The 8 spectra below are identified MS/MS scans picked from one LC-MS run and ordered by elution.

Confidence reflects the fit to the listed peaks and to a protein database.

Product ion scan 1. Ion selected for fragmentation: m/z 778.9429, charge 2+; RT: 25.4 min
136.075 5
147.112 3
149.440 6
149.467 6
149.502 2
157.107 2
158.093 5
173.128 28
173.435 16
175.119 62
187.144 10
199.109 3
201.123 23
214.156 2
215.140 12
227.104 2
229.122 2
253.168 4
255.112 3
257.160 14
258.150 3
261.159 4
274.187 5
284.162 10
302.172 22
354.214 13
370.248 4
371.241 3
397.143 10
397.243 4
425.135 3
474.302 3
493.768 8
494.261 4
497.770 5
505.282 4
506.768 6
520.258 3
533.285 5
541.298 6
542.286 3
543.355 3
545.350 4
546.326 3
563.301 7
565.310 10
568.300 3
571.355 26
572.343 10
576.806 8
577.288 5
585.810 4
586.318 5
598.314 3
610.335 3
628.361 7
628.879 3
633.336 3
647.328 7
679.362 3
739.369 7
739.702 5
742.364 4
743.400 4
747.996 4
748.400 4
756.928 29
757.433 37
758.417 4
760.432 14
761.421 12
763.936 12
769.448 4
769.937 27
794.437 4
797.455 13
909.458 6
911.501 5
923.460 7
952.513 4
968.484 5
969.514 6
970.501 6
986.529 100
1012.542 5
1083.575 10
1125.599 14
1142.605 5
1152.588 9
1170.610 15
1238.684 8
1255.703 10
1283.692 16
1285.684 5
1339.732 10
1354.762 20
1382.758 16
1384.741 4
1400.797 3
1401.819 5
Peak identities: y1 +R = 175.119 | y2 +V = 274.187 | y4 +SL = 474.302 | y5 +A = 545.350 | y7 +NT = 760.432 | y9 +PE = 986.529 | y9++ = 493.768 | y11 +LR = 1255.703 | y11++ = 628.361 | b2 +SI = 201.123 | b3 +T = 302.172 | b5 +LR = 571.355 | b7 +PE = 797.455 | b8 +N = 911.501 | b9 +T = 1012.542 | b9++ = 506.768 | b10 +A = 1083.575 | b10++ = 542.286 | b11 +S = 1170.610 | b11++ = 585.810 | b12 +L = 1283.692 | b13 +V = 1382.758 | y1-H2O = 157.107 | y1-NH3 = 158.093 | y2-NH3 = 257.160 | y3-NH3 = 370.248 | y7-NH3 = 743.400 | y9-NH3 = 969.514 | y10-NH3 = 1125.599 | y10-NH3++ = 563.301 | y11-NH3 = 1238.684 | y12-NH3 = 1339.732 | b3-H2O = 284.162 | b4-H2O = 397.243 | b9-H2O++ = 497.770 | b10-H2O++ = 533.285 | b11-H2O = 1152.588 | b11-H2O++ = 576.806 | b11-NH3++ = 577.288 | b12-H2O++ = 633.336 | a2 = 173.128 | a13 = 1354.762 | p-H2O++ = 769.937 | internal-IT-CO = 187.144 | internal-PE-CO = 199.109 | internal-IT = 215.140 | internal-PE = 227.104 | internal-TLR = 371.241
Top hit: SITLRPENTASLVR
Confidence: 99%
Other contenders: none in contention
Mods: none; Elemental formula: C66H117N21O22; Error: +2.0 ppm; From protein: Histidine--tRNA ligase (hisS, Q8RGJ5); Location: 76-89; Order not fixed by the main ion series: S1-I2, L4-R5, P6-E7

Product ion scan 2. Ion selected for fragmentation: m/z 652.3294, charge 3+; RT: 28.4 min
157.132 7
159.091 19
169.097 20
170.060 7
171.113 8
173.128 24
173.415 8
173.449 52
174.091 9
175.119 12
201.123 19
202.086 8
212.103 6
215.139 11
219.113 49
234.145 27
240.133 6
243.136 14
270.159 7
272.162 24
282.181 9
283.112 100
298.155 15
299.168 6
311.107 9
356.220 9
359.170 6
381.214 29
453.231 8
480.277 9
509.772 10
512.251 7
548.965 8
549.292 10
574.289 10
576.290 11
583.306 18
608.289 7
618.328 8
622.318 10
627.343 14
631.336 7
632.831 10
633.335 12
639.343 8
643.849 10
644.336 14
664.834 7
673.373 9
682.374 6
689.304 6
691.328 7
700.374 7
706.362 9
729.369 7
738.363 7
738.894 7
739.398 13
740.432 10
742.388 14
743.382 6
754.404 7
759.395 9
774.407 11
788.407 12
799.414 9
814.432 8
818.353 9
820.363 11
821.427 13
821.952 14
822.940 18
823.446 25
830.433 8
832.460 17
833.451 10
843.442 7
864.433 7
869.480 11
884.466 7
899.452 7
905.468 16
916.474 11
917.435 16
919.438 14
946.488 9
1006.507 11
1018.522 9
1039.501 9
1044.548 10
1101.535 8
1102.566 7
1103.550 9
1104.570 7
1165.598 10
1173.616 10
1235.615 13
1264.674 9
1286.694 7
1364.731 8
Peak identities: y2 +SK = 234.145 | y3 +F = 381.214 | y4 +V = 480.277 | y5 +F = 627.343 | y6 +L = 740.432 | y7 +E = 869.480 | y10 +NDH = 1235.615 | y12++ +LK = 738.894 | y13++ +A = 774.407 | y14++ +P = 822.940 | y14+++ = 548.965 | b2 +M(+15.99)Y = 311.107 | b12++ = 738.363 | y9-H2O = 1103.550 | y14-NH3++ = 814.432 | a2 = 283.112 | internal-PAL = 282.181 | internal-PALKND = 639.343 | y14++ iso1 = 823.446
Top hit: M(+15.99)YPALKNDHELFVFSK
Confidence: 99%
Other contenders: none in contention
Mods: oxidation on M1; Elemental formula: C91H135N21O25S; Error: +0.3 ppm; From protein: Amidohydrolase (HMPREF0397_0234, D5RAJ9); Location: 297-312; Order not fixed by the main ion series: M1-Y2, L5-K6, N7-H9, S15-K16

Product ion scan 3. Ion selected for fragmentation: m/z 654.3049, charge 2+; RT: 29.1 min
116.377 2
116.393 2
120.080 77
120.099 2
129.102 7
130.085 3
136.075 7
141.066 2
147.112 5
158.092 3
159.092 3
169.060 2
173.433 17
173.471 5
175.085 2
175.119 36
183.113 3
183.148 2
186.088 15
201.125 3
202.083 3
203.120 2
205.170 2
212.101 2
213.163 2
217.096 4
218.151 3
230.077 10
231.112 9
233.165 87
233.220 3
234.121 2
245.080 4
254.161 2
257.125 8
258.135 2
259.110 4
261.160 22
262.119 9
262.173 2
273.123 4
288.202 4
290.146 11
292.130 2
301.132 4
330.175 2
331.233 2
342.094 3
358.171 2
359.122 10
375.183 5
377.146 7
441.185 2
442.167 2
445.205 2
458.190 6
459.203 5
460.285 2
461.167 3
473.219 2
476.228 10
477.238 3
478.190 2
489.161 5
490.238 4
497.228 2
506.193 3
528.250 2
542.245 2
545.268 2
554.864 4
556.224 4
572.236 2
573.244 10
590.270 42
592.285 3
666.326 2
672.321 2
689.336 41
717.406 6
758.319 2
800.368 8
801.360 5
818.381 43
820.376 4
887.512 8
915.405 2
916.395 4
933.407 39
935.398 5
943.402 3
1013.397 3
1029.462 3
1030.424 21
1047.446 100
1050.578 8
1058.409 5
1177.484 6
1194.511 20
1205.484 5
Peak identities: y1 +R = 175.119 | y2 +D = 290.146 | y3 +W = 476.228 | y4 +N = 590.270 | y5 +V = 689.336 | y6 +E = 818.381 | y7 +D = 933.407 | y8 +N = 1047.446 | y9 +F = 1194.511 | b2 +LF = 261.160 | y1-NH3 = 158.092 | y2-NH3 = 273.123 | y3-NH3 = 459.203 | y4-NH3 = 573.244 | y6-H2O = 800.368 | y6-NH3 = 801.360 | y7-H2O = 915.405 | y8-NH3 = 1030.424 | y9-NH3 = 1177.484 | a2 = 233.165 | internal-ND-CO = 202.083 | internal-ND = 230.077 | internal-FN = 262.119 | internal-NW = 301.132 | internal-NDE = 359.122 | internal-FND = 377.146 | internal-NDEV = 458.190 | internal-FNDE = 506.193 | imm. F = 120.080 | imm. W = 159.092
Top hit: LFNDEVNWDR
Confidence: 99%
Other contenders: none in contention
Mods: none; Elemental formula: C58H82N16O19; Error: +0.8 ppm; From protein: Metallo-beta-lactamase domain protein (HMPREF0397_1186, D5RDA1); Location: 180-189; Order not fixed by the main ion series: none

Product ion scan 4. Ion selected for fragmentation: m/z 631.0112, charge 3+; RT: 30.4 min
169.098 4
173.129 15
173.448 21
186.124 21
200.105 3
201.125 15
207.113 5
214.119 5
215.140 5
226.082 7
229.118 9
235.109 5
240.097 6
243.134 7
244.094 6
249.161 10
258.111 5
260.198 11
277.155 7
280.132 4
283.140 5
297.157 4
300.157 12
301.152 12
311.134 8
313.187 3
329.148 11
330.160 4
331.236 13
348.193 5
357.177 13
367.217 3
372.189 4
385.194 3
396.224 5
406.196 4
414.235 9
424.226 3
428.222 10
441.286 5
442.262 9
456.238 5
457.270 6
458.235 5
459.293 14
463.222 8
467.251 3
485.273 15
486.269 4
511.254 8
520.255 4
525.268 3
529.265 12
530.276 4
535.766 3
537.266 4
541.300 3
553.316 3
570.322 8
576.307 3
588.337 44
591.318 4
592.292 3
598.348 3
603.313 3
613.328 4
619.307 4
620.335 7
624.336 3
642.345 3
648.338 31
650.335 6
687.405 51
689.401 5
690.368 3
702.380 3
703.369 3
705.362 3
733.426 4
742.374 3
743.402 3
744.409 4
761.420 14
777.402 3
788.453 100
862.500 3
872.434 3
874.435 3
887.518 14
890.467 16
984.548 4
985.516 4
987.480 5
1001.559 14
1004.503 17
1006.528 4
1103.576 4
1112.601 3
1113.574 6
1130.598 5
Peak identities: y2 +LK = 260.198 | y3 +A = 331.236 | y4 +Q = 459.293 | y5 +E = 588.337 | y6 +V = 687.405 | y7 +T = 788.453 | y8 +V = 887.518 | y9 +N = 1001.559 | y10 +E = 1130.598 | b2 +GK = 186.124 | b3 +D = 301.152 | b4 +L = 414.235 | b5 +A = 485.273 | b6 +Y = 648.338 | b7 +L = 761.420 | b8 +E = 890.467 | b9 +N = 1004.503 | b10 +V = 1103.576 | y4-H2O = 441.286 | y4-NH3 = 442.262 | y5-H2O = 570.322 | y9-NH3 = 984.548 | y10-H2O = 1112.601 | y10-NH3 = 1113.574 | b2-NH3 = 169.098 | b3-H2O = 283.140 | b4-H2O = 396.224 | b7-H2O = 743.402 | b9-NH3 = 987.480 | a7 = 733.426 | internal-VT-CO = 173.129 | internal-QA = 200.105 | internal-VT = 201.125 | internal-AY-CO = 207.113 | internal-NV = 214.119 | internal-LE-CO = 215.140 | internal-EN-H2O = 226.082 | internal-DL = 229.118 | internal-AY = 235.109 | internal-EQ-H2O = 240.097 | internal-LE = 243.134 | internal-EN = 244.094 | internal-YL-CO = 249.161 | internal-EQ = 258.111 | internal-YL = 277.155 | internal-DLA = 300.157 | internal-EQA-H2O = 311.134 | internal-QAL = 313.187 | internal-EQA = 329.148 | internal-LAY = 348.193 | internal-LEN = 357.177 | internal-YLE = 406.196 | internal-DLAY = 463.222
Top hit: GKDLAYLENVTVEQALK
Confidence: 99%
Other contenders: none in contention
Mods: none; Elemental formula: C84H139N21O28; Error: +1.0 ppm; From protein: 1-deoxy-D-xylulose 5-phosphate reductoisomerase (dxr, Q8R622); Location: 180-196; Order not fixed by the main ion series: G1-K2, L16-K17

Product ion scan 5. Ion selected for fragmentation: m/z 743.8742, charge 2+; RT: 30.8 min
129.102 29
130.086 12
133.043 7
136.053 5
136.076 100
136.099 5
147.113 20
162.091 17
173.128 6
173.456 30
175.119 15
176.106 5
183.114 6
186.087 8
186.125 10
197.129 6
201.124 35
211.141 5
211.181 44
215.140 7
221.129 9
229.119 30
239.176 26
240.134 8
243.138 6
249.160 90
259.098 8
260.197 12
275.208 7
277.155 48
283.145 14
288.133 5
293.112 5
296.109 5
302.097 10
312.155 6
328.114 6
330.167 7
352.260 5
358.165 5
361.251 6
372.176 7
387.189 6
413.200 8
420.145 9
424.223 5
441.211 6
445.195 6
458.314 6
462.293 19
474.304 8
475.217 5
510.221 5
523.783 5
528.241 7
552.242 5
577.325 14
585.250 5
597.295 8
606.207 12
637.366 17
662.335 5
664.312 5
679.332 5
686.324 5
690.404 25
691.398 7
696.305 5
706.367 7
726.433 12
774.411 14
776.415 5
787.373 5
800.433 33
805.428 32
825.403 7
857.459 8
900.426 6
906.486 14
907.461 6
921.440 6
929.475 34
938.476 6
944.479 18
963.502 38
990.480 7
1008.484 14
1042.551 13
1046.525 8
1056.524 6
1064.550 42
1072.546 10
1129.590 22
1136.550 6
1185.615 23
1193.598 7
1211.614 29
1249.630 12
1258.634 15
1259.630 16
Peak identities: y1 +R = 175.119 | y4 +SVL = 474.304 | y5 +Y = 637.366 | y6 +Y = 800.433 | y7 +E = 929.475 | y8 +L = 1042.551 | y9 +S = 1129.590 | y10 +E = 1258.634 | b2 +VE = 229.119 | b3 +E = 358.165 | b4 +S = 445.195 | a2 = 201.124 | a3 = 330.167 | imm. Y = 136.076 | y10 iso1 = 1259.630
Top hit: VEESLEYYSVLR
Confidence: 99%
Other contenders: none in contention
Mods: none; Elemental formula: C67H103N15O23; Error: -0.9 ppm; From protein: GTPase Der (der, Q8RGV7); Location: 240-251; Order not fixed by the main ion series: V1-E2, S9-L11

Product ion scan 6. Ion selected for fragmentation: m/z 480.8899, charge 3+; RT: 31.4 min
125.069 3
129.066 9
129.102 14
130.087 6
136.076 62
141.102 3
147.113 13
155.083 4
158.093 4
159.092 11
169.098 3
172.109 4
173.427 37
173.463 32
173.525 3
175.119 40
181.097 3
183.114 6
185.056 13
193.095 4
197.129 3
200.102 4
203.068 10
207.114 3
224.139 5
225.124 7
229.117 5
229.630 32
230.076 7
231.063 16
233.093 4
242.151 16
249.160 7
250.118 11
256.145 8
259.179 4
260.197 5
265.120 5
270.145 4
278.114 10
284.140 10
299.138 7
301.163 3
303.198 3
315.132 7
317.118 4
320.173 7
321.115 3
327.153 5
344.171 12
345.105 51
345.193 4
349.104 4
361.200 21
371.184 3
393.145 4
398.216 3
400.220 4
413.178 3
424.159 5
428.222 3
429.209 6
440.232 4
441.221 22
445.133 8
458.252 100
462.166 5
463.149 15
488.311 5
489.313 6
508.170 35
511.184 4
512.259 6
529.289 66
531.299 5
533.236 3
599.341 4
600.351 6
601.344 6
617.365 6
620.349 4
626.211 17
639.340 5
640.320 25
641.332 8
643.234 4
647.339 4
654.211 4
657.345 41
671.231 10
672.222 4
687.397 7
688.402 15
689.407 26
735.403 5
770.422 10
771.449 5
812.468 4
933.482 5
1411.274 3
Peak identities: y1 +R = 175.119 | y2 +W = 361.200 | y3 +P = 458.252 | y3++ = 229.630 | y4 +A = 529.289 | y5 +Q = 657.345 | y6 +L = 770.422 | b2 +DD = 231.063 | b3 +N = 345.105 | b4 +Y = 508.170 | b5 +Y = 671.231 | y1-NH3 = 158.093 | y2-NH3 = 344.171 | y3-NH3 = 441.221 | y4-NH3 = 512.259 | y5-NH3 = 640.320 | b5-NH3 = 654.211 | a2 = 203.068 | a5 = 643.234 | internal-AP-CO = 141.102 | internal-AP = 169.098 | internal-QA-CO = 172.109 | internal-QA = 200.102 | internal-DN = 230.076 | internal-LQ = 242.151 | internal-NY-CO = 250.118 | internal-PW-CO = 256.145 | internal-NY = 278.114 | internal-PW = 284.140 | imm. Y = 136.076 | imm. W = 159.092
Top hit: DDNYYLQAPWR
Confidence: 99%
Other contenders: none in contention
Mods: none; Elemental formula: C66H89N17O20; Error: +0.6 ppm; From protein: Oxidoreductase, NAD-binding domain protein (wlbA, D5RFG6); Location: 164-174; Order not fixed by the main ion series: none

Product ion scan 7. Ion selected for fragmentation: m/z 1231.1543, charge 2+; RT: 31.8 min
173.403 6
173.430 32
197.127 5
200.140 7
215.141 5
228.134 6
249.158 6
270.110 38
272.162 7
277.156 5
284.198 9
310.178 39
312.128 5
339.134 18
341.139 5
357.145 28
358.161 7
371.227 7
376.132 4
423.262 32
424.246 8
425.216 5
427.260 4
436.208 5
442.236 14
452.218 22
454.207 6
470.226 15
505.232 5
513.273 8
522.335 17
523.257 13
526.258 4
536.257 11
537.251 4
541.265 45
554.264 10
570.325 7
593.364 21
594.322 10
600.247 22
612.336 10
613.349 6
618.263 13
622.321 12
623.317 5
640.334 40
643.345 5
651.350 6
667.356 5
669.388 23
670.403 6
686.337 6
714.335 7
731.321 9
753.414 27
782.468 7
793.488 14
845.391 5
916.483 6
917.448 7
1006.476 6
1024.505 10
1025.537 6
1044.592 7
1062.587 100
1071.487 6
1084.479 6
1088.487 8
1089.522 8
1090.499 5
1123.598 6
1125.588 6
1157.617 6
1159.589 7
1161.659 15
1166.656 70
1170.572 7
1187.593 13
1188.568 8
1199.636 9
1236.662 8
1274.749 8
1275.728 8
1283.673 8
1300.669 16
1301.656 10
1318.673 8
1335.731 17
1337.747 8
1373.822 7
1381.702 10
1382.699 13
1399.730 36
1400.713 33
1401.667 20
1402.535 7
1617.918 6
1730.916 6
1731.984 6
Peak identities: y2 +YK = 310.178 | y3 +L = 423.262 | y4 +V = 522.335 | y5 +A = 593.364 | y7 +SI = 793.488 | y10 +PGD = 1062.587 | y11 +V = 1161.659 | y12 +L = 1274.749 | y13 +V = 1373.822 | y21++ = 1166.656 | b5 = 618.263 | b7 +IN = 845.391 | b9 +KD = 1088.487 | b10 +V = 1187.593 | b11 +L = 1300.669 | b12 +V = 1399.730 | y10-H2O = 1044.592 | y21-H2O++ = 1157.617 | b5-CH4SO = 554.264 | b5-H2O = 600.247 | b9-NH3 = 1071.487 | b10-NH3 = 1170.572 | b11-CH4SO = 1236.662 | b12-CH4SO = 1335.731 | b12-H2O = 1381.702 | b12-NH3 = 1382.699 | a2 = 215.141 | a10 = 1159.589 | internal-PGD = 270.110 | internal-SIA = 272.162 | internal-IAV = 284.198 | internal-PGDS = 357.145 | internal-NNM(+15.99) = 376.132 | internal-DVLV = 427.260 | internal-PGDSI = 470.226 | internal-PGDSIA = 541.265
Top hit: ELNNM(+15.99)INKDVLVPGDSIAVLYK
Confidence: 99%
Other contenders: none in contention
Mods: oxidation on M5; Elemental formula: C109H181N27O35S; Error: +0.3 ppm; From protein: DNA polymerase III, beta subunit (dnaN, D5RAM5); Location: 178-199; Order not fixed by the main ion series: L2-M5, I6-N7, K8-D9, P13-D15, S16-I17, Y21-K22

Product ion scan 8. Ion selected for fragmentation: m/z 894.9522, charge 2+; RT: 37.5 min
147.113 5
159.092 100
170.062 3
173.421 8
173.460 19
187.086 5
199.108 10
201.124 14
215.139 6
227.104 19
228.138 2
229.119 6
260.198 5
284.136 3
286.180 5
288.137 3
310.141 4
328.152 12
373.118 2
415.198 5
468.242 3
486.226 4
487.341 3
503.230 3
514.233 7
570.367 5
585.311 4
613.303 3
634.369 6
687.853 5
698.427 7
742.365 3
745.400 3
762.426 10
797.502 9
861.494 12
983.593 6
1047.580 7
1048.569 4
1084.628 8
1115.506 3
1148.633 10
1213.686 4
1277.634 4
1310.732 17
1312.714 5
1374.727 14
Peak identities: y1 +K = 147.113 | y2 +I = 260.198 | y5 +M(+15.99)NI = 634.369 | y6 +Q = 762.426 | y7 +V = 861.494 | y8 +W = 1047.580 | y9 +T = 1148.633 | y10 +E = 1277.634 | y11 +P = 1374.727 | y11++ = 687.853 | b2 +DL = 229.119 | b3 +W = 415.198 | y5-CH4SO = 570.367 | y6-CH4SO = 698.427 | y6-NH3 = 745.400 | y9-CH4SO = 1084.628 | a2 = 201.124 | internal-PE-CO = 199.108 | internal-PE = 227.104 | internal-VQ = 228.138 | internal-TW = 288.137 | internal-PET-H2O = 310.141 | internal-PET = 328.152 | internal-QM(+15.99)NI = 503.230 | internal-WPET = 514.233 | internal-PETWV = 613.303 | imm. W = 159.092
Top hit: DLWPETWVQM(+15.99)NIIK
Confidence: 99%
Other contenders: none in contention
Mods: oxidation on M10; Elemental formula: C83H125N19O23S; Error: -1.0 ppm; From protein: Glycosyltransferase, group 1 family protein (HMPREF0397_1952, D5RFG7); Location: 138-151; Order not fixed by the main ion series: D1-L2, M10-I12

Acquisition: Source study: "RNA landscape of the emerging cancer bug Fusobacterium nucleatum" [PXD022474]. Origin (species): Fusobacterium nucleatum subsp. nucleatum ATCC 23726. Peptides were generated by digestion with trypsin. Instrument: Orbitrap Fusion; fragmentation: HCD.